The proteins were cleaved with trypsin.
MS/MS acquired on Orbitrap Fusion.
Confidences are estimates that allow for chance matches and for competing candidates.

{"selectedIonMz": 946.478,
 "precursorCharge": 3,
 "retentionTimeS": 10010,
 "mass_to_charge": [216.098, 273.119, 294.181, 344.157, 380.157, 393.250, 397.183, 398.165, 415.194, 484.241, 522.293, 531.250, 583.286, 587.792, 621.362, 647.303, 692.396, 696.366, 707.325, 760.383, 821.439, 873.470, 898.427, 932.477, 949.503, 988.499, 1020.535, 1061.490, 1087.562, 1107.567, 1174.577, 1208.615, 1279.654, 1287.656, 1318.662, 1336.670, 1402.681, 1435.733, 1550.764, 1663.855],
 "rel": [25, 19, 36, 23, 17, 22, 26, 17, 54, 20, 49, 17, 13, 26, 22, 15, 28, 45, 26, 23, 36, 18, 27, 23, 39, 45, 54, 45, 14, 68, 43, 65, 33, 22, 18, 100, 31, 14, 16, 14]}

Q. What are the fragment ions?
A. [(294.181, "y2 +FK"), (393.250, "y3 +V"), (522.293, "y4 +E"), (621.362, "y5 +V"), (692.396, "y6 +A"), (821.439, "y7 +E"), (949.503, "y8 +Q"), (1020.535, "y9 +A"), (1107.567, "y10 +S"), (1208.615, "y11 +T"), (1279.654, "y12 +A"), (1336.670, "y13 +G"), (1435.733, "y14 +V"), (1550.764, "y15 +D"), (1663.855, "y16 +I"), (216.098, "b2 +SQ"), (273.119, "b3 +G"), (344.157, "b4 +A"), (415.194, "b5 +A"), (583.286, "b7 +PA"), (696.366, "b8 +I"), (898.427, "b10 +SD"), (1061.490, "b11 +Y"), (1174.577, "b12 +I"), (1287.656, "b13 +I"), (1402.681, "b14 +D"), (932.477, "y8-NH3"), (1318.662, "y13-H2O"), (397.183, "b5-H2O"), (398.165, "b5-NH3"), (484.241, "internal PAISD"), (647.303, "internal PAISDY")]

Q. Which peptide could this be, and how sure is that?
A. SQGAAPAISDYIIDVGATSAQEAVEVFK [confident, 99%]

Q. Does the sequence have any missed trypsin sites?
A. Missed cleavages: none.

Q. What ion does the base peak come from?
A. Assignment for m/z 1336.670: y13, i.e. the last 13 residues (GATSAQEAVEVFK), charge 1+.